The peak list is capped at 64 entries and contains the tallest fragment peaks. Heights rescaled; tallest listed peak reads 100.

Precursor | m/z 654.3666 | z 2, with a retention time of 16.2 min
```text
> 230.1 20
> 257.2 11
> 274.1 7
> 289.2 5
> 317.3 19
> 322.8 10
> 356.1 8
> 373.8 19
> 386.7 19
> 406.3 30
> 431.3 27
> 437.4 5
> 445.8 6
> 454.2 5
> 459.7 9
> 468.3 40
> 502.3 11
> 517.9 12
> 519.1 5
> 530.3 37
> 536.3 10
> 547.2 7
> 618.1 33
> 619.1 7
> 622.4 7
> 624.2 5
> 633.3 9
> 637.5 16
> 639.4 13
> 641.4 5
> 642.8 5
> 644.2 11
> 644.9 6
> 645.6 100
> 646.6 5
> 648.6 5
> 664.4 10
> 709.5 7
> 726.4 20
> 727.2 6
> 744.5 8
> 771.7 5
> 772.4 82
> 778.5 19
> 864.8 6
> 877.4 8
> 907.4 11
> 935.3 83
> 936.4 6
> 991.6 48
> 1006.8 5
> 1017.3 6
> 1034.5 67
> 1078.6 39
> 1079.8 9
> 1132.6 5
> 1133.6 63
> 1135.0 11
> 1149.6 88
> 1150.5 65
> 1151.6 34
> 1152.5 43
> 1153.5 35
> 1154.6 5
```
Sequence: [+229.1629]-SGGVNQYVVR [near certain]
Modifications: a TMT 6/10/11-plex tag on the N-terminus | Elemental formula: C54[13C]4H95N16[15N]O17 | Share of listed intensity explained: 48% | From protein: Condensin complex subunit 1 (Ncapd2, Q8K2Z4) | Taxon: Mus musculus | Observed mass: 1306.719 Da | Order not shown by the fragments: none
Fragment matches: y2-NH3+ = 257.2 | y2+ = 274.1 | a1+ = 289.2 | b1+ = 317.3 | b3+ = 431.3 | a4+ = 502.3 | b4+ = 530.3 | y4+ = 536.3 | b5+ = 644.2 | precursor-H2O++ = 645.6 | y5+ = 664.4 | a6+ = 744.5 | b6+ = 772.4 | y6+ = 778.5 | y7+ = 877.4 | a7+ = 907.4 | b7+ = 935.3 | b7+ isotope = 936.4 | y9+ = 991.6 | b8+ = 1034.5 | b9+ = 1133.6

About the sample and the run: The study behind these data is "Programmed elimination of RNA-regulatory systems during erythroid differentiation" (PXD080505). Organisms in this study: Homo sapiens and Mus musculus. The sample: material: sorted blood reticulocytes; method: TMT multiplexed, SPS-MS3 with FAIMS; fraction: BPRP fraction 01. Digestion: trypsin. Precursor fragmentation: CID. Fragment tolerance: 0.5 m/z.